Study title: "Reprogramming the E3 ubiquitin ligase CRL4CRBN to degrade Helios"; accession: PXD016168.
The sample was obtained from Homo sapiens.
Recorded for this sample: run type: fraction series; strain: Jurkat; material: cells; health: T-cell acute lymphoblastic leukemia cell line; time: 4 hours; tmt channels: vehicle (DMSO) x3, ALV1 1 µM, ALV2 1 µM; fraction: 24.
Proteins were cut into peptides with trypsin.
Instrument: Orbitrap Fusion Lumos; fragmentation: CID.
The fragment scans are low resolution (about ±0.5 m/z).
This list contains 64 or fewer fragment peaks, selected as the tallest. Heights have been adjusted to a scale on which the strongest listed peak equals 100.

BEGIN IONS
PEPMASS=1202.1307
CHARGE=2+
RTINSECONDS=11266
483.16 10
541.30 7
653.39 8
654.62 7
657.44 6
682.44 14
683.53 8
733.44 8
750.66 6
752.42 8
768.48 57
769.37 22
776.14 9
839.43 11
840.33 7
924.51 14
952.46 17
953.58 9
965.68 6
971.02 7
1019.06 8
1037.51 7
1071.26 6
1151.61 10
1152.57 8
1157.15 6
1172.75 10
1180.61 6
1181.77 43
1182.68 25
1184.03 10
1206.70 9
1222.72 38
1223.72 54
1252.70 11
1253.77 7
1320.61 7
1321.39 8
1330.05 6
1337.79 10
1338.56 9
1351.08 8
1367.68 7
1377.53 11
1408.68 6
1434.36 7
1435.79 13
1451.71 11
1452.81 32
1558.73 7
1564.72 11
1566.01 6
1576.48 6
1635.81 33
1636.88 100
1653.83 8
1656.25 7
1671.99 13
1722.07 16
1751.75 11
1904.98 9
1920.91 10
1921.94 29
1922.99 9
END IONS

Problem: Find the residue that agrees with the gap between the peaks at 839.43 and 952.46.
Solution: The step is 113.03; leucine or isoleucine (L/I) has residue mass 113.08 and matches it.

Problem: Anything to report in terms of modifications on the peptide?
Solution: Yes, this peptide carries a TMT 6/10/11-plex tag on the N-terminus and carbamidomethylation on C17.

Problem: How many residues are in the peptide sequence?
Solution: 20 residues in total.

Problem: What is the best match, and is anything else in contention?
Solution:
#1 (tmt)-PGVGLDAINDANLLEAC(cam)IYR (prob. 99%)

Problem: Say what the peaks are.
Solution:
y5: 682.44
y7 +LE: 924.51
y8 +L: 1037.51
y9 +N: 1151.61
y10 +A: 1222.72
y11 +D: 1337.79
y12 +N: 1451.71
y13 +I: 1564.72
y14 +A: 1635.81
y17 +GLD: 1920.91
b3 +(tmt)-PGV: 483.16
b5 +GL: 653.39
b6 +D: 768.48
b7 +A: 839.43
b8 +I: 952.46
b10 +ND: 1181.77
b11 +A: 1252.70
b15: 1722.07
y11-NH3: 1320.61
b6-H2O: 750.66
y5 13C: 683.53
b6 13C: 769.37
b7 13C: 840.33
b8 13C: 953.58
y9 13C: 1152.57
b10 13C: 1182.68
b11 13C: 1253.77

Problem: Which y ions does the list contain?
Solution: y5, y7, y8, y9, y10, y11, y12, y13, y14 and y17.

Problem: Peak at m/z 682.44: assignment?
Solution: The ion y5 accounts for m/z 682.44: the last 5 residues (ACIYR), charge 1+.

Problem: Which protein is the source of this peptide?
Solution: Farnesyl pyrophosphate synthase (FDPS, P14324), residues 188 to 207.